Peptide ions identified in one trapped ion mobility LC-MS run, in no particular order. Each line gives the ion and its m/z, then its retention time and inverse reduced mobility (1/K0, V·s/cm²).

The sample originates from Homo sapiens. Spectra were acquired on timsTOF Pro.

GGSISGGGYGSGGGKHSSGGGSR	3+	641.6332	2.8	0.871
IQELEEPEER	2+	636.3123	34.4	0.916
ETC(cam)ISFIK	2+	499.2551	48.0	0.843
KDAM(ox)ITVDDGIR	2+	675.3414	56.9	0.945
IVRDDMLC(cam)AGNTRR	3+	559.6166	28.7	0.858
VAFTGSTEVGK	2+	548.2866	33.9	0.863
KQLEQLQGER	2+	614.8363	20.1	0.911